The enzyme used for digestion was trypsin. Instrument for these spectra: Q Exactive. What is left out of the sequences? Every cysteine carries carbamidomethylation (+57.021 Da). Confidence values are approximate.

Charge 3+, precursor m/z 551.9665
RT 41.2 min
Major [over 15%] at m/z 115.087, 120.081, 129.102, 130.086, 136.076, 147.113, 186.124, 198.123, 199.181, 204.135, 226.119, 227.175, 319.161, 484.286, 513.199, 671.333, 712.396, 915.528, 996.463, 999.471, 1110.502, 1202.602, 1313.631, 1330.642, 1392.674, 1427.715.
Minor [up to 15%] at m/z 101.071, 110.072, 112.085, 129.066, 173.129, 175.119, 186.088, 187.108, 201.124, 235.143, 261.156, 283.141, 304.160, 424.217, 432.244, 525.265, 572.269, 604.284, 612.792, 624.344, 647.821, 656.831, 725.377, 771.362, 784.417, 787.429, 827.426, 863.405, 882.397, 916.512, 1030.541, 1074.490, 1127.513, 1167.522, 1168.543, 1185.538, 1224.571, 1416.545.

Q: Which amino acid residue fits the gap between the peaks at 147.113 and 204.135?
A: Spacing 57.022 -> glycine (G), residue mass 57.021.

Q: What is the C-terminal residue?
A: K = lysine.

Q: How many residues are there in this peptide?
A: Length: 15 residues.

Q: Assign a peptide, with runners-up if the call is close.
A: IIPQGDDVRIDIDGK
Reliability: 0.99

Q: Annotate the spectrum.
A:
204.135 → y2
199.181 → a2
915.528 → y8
1202.602 → y11
129.102 → y1-H2O
1313.631 → y12-NH3
1427.715 → y13
226.119 → int PQ
147.113 → y1
130.086 → y1-NH3
198.123 → int PQ-CO
484.286 → int DVRI
186.124 → y2-H2O
227.175 → b2
319.161 → y3
432.244 → y4
101.071 → imm(Q)
187.108 → y2-NH3
656.831 → y12-H2O++
186.088 → int QG
283.141 → int PQG

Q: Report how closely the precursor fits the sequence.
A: Compared with the calculated m/z (551.9651), the error amounts to +2.6 ppm.

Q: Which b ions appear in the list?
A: b2.

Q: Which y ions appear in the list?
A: y1, y2, y3, y4, y8, y11 and y13.